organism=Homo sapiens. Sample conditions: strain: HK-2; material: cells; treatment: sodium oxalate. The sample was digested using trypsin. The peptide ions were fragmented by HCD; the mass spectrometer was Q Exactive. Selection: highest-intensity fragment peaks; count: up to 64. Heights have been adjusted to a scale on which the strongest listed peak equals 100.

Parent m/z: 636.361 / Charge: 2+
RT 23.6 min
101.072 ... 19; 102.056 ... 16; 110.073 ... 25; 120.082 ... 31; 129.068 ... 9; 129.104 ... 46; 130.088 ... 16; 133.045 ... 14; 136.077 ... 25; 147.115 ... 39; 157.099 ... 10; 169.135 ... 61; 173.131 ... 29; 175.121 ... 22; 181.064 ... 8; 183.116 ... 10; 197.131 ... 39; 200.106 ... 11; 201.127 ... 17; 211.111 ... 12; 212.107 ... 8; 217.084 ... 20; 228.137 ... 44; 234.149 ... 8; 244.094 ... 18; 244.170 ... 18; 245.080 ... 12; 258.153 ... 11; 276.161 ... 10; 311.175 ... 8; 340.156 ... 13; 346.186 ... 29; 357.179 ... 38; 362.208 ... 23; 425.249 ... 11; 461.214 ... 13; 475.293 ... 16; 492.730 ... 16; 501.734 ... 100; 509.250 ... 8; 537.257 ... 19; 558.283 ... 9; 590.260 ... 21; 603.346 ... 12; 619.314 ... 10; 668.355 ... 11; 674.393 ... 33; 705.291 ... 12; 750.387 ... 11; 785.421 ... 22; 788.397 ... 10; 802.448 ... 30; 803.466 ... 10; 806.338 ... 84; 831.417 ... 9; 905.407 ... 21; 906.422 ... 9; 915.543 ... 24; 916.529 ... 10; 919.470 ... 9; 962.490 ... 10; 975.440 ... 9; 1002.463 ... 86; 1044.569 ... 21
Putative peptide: LNELQAQLSQK, 0.99
Calculated mass: 1270.6881 Da
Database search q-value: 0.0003
Protein match: Nuclear mitotic apparatus protein 1 (NUMA1, Q14980)
Residues: 1593-1603
Neutral mass: 1270.707 Da
Peptide ends: one end was not made by the enzyme
Order not fixed by the main ion series: L1-N2, S9-Q10
Annotation: 147.115 y1; 362.208 y3; 475.293 y4; 603.346 y5; 674.393 y6; 802.448 y7; 915.543 y8; 1044.569 y9; 228.137 b2; 357.179 b3; 129.104 y1-H2O; 130.088 y1-NH3; 258.153 y2-NH3; 785.421 y7-NH3; 211.111 b2-NH3; 340.156 b3-NH3; 101.072 imm Q; 102.056 imm E